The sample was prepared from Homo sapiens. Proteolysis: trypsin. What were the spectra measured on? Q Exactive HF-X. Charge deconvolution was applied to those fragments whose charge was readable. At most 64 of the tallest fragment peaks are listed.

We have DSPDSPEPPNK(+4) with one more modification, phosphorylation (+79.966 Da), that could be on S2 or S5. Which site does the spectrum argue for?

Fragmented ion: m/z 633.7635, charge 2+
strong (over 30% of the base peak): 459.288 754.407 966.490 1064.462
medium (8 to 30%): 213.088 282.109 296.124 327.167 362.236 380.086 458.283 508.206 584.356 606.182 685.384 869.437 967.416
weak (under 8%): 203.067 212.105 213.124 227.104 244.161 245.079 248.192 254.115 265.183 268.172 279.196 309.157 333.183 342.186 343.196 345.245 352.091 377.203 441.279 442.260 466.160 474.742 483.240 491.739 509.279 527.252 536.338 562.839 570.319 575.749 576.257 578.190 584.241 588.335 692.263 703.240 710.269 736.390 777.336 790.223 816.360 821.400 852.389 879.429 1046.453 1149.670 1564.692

b2 at 203.067, y8 at 967.416 and y9 at 1064.462 can be explained by S5 but not by S2. DSPDS(ph)PEPPNK(+4), modified at S5.

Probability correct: 0.99
Ion assignments: y4 (459.288), y9 (1064.462), y7-98 (754.407), y9-98 (966.490), y6 (685.384), y8-98 (869.437), internal PDS(ph)PE (606.182), internal PDS(ph) (380.086), b3-18 (282.109), internal PD (213.088), y8 (967.416), y3 (362.236), b2 (203.067), y7 (852.389), y4-18 (441.279), y9-18 (1046.453), y4-17 (442.260), internal PE (227.104), y5-18 (570.319), internal PPN (309.157), y6^2 (343.196), internal PDS(ph)PEP (703.240), y2 (265.183), b7-98 (710.269), y5 (588.335), y10^2 (576.257), internal PN (212.105), b7-18 (790.223)